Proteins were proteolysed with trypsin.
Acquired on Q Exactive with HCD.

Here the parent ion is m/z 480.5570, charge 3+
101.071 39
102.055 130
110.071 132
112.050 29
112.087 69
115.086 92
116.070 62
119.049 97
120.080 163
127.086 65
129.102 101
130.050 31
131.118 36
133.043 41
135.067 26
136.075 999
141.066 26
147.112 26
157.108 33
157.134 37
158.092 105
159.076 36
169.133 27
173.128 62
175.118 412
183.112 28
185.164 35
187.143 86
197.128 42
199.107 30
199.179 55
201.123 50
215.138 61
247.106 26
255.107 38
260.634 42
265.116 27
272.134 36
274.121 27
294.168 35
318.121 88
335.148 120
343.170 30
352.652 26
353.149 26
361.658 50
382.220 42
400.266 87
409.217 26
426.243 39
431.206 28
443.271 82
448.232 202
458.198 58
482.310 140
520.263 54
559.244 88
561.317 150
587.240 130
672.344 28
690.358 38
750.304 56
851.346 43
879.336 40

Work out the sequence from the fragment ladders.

Neutral mass 1438.649 Da (precursor m/z 480.5570, 3+).

In the y series, reading runs from the C-terminus and begins at water plus a proton (19.018):
y1 175.118: +156.100 = R
y2 335.148: +160.030 = C(+57.02)
y3 448.232: +113.084 = L/I
y4 561.317: +113.085 = L/I
y5 690.358: +129.041 = E
End of the y ladder to MH+: 749.30 = residues left unassigned

Beginning at a proton (1.007), read the b ions from the N-terminus:
b? 343.170: +342.163 = a gap that could be R + W
b? 458.198: +115.028 = D
b? 587.240: +129.042 = perhaps E
b? 750.304: +163.064 = Y
b? 879.336: +129.032 = E

From these steps alone: (342.163 Da)D(129.042 Da)YELLC[+57.0215]R. Any L could be I.

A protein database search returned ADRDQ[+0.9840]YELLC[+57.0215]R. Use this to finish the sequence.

The gap of 342.163 is ADR, calculated 342.165.
The gap of 129.042 is Q[+0.9840], calculated 129.043.
Whole peptide: calculated 1438.651 Da, measured 1438.649.

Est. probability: 99%
Fragment annotation: 175.118 is y1; 335.148 is y2; 448.232 is y3; 561.317 is y4; 690.358 is y5; 343.170 is b3; 458.198 is b4; 587.240 is b5; 750.304 is b6; 879.336 is b7; 157.108 is y1-H2O; 158.092 is y1-NH3; 318.121 is y2-NH3; 431.206 is y3-NH3; 672.344 is y5-H2O; 159.076 is a2; 559.244 is a5; 851.346 is a7; 272.134 is int. DR; 274.121 is int. LC[+57.0215]; 102.055 is immonium E; 112.087 is immonium R-NH3; 133.043 is immonium C(cam); 136.075 is immonium Y